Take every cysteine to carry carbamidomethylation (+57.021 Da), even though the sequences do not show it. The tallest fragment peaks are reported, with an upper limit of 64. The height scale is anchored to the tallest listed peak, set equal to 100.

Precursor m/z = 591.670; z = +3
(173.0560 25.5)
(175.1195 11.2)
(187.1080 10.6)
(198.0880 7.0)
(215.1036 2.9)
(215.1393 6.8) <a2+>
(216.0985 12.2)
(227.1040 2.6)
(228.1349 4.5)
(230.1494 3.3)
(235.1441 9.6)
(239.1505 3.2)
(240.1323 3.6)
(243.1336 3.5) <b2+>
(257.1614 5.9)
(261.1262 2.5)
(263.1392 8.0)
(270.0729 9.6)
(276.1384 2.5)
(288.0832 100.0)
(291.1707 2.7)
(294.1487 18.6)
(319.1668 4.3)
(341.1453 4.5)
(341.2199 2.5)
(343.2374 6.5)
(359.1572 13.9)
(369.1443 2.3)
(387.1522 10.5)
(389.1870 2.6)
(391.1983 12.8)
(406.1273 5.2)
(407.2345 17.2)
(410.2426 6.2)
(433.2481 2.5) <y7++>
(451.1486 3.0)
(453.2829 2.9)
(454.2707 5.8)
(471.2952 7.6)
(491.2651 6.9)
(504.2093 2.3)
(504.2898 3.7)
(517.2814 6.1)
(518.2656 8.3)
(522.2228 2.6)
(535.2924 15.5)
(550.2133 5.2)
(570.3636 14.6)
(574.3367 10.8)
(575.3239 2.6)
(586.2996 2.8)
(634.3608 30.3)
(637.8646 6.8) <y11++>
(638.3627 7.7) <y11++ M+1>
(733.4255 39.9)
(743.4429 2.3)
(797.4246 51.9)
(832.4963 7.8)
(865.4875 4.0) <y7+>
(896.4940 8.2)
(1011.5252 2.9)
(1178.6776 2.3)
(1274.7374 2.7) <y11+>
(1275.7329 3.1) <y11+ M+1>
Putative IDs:
1) IEQKPPSKPEVFFVK (tentative)

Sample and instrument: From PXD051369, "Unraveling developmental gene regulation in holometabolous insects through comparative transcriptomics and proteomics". Sample: Bombyx mori. Sample conditions: material: whole animal; time: pupa, day 3 post-pupation; stage: pupa. Protease used: trypsin. Instrument: Orbitrap Exploris 480; fragmentation: HCD.